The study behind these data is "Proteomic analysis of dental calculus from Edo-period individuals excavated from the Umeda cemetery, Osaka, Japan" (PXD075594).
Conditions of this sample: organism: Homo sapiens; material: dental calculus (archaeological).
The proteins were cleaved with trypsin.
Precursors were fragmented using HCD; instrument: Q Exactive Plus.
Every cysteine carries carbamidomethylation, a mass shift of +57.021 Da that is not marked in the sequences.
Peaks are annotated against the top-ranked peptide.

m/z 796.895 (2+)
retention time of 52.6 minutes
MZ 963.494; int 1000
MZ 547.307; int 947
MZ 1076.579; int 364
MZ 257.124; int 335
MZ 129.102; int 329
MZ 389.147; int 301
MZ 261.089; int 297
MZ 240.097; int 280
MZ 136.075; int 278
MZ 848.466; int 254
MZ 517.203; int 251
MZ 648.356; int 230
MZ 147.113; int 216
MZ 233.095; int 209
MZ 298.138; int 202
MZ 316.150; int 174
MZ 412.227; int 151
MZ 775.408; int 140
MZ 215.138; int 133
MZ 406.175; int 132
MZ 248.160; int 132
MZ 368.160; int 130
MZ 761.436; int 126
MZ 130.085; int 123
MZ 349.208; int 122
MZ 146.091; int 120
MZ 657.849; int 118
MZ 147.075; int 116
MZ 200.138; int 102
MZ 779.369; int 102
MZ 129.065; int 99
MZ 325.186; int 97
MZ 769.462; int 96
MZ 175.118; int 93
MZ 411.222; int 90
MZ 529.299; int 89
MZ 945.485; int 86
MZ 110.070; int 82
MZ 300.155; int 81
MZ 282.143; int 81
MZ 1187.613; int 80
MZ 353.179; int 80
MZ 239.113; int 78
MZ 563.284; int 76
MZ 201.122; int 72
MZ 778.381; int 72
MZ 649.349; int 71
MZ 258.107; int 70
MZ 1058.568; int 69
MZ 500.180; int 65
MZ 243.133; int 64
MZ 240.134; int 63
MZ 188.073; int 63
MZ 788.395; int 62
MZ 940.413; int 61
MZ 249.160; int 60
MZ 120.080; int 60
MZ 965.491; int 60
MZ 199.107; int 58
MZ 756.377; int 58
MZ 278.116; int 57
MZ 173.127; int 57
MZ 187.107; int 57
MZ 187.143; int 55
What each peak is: 147.113 [y1]; 248.160 [y2]; 349.208 [y3]; 547.307 [y5]; 648.356 [y6]; 761.436 [y7]; 848.466 [y8]; 963.494 [y9]; 1076.579 [y10]; 261.089 [b2]; 389.147 [b3]; 517.203 [b4]; 129.102 [y1-H2O]; 130.085 [y1-NH3]; 529.299 [y5-H2O]; 945.485 [y9-H2O]; 1058.568 [y10-H2O]; 1187.613 [y11-NH3]; 657.849 [y12-H2O(2+)]; 500.180 [b4-NH3]; 233.095 [a2]; 173.127 [internal-SL-CO]; 187.143 [internal-LT-CO]; 199.107 [internal-TP]; 201.122 [internal-SL]; 215.138 [internal-LT]; 240.097 [internal-EQ-H2O]; 257.124 [internal-QQ]; 258.107 [internal-EQ]; 282.143 [internal-TPT-H2O]; 298.138 [internal-IDS-H2O]; 300.155 [internal-TPT]; 316.150 [internal-IDS]
ID: MEQQIDSLTPTTTK
P(correct): 0.99
Calculated mass: 1591.7763 Da | Matched intensity: 71% | Bond coverage: 11 of 13 | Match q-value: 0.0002 | Neutral mass: 1591.775 Da | Stretches of unproven order: M1-E2, P10-T11